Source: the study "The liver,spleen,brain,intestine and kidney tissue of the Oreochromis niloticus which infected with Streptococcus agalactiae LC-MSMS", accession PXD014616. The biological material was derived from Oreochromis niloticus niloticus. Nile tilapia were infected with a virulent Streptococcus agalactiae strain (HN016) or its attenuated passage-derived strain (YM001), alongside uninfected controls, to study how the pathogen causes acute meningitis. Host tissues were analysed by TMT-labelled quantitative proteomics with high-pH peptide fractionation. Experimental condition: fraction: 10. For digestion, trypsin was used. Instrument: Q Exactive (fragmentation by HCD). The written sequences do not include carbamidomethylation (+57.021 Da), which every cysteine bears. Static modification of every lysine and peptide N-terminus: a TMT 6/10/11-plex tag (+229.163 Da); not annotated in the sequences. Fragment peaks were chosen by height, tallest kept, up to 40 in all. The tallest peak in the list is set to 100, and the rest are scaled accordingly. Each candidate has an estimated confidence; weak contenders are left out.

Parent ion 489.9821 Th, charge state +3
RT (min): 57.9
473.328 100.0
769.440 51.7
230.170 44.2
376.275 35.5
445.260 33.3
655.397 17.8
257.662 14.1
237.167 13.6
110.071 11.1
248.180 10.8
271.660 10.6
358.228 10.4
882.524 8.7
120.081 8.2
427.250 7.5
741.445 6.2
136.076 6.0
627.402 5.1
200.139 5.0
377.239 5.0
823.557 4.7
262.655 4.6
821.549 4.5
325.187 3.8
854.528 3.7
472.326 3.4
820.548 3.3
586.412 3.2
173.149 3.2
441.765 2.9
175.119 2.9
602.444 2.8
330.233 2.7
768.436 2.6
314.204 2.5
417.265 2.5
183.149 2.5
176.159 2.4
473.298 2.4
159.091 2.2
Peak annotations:
y1 +K: 376.275
y2 +P: 473.328
y2++: 237.167
y3 +I: 586.412
b1 +Q: 358.228
b2 +S: 445.260
b4 +PI: 655.397
b5 +N: 769.440
b6 +I: 882.524
b2-H2O: 427.250
a1: 330.233
a2: 417.265
a4: 627.402
a5: 741.445
a6: 854.528
PIN internal: 325.187
tag ion: 230.170
Likeliest peptide: QSPINIIPK 99%
PTMs: only the fixed ones; Formula: C62[13C]8H120N14[15N]2O17; Theoretical neutral mass: 1466.9226 Da; Mass error: +1.2 ppm; Share of listed intensity explained: 75%; Bonds covered: 7 of 8; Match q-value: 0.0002; Protein's organism: Oreochromis niloticus; Neutral mass: 1466.924 Da; Order not fixed by the main ion series: P3-I4